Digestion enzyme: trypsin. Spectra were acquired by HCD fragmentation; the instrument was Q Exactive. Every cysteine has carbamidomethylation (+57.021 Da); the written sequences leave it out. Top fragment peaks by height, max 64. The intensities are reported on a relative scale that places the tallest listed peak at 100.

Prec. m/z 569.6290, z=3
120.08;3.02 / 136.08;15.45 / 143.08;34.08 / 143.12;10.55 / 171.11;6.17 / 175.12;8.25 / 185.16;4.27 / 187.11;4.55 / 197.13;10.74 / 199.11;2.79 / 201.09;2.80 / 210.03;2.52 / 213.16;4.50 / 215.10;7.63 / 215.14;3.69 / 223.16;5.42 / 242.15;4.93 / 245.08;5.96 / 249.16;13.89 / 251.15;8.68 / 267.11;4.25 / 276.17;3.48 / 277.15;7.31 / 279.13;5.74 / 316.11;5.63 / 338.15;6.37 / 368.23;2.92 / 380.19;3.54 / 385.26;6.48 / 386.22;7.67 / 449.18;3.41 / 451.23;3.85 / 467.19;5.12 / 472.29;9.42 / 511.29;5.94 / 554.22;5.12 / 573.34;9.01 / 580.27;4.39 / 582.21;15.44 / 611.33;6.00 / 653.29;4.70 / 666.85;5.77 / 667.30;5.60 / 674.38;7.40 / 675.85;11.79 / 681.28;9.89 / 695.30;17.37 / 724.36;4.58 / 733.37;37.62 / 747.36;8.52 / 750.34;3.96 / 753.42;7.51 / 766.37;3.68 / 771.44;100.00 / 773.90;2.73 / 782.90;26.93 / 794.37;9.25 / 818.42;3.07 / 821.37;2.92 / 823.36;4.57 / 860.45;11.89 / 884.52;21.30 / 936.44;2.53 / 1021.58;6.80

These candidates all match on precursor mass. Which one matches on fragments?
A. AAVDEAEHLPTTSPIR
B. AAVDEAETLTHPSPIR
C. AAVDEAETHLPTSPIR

A

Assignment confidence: 0.99
Peak labels: 143.08 -> b2, 143.12 -> int(AV-CO), 171.11 -> int(AV), 175.12 -> y1, 187.11 -> int(VD-CO), 199.11 -> int(PT), 201.09 -> int(EA), 215.10 -> int(VD), 223.16 -> int(HL-CO), 242.15 -> b3, 245.08 -> int(DE), 251.15 -> int(HL), 267.11 -> int(EH), 316.11 -> int(DEA), 338.15 -> int(AEH), 368.23 -> y3-NH3, 380.19 -> int(EHL), 385.26 -> y3, 386.22 -> y7++, 451.23 -> int(AEHL), 467.19 -> int(EAEH), 472.29 -> y4, 511.29 -> y9++, 573.34 -> y5, 611.33 -> y11++, 666.85 -> y12-H2O++, 674.38 -> y6, 675.85 -> y12++, 724.36 -> y13-H2O++, 733.37 -> y13++, 753.42 -> y7-H2O, 771.44 -> y7, 773.90 -> y14-H2O++, 782.90 -> y14++, 818.42 -> y15++, 823.36 -> b8, 884.52 -> y8, 936.44 -> b9, 1021.58 -> y9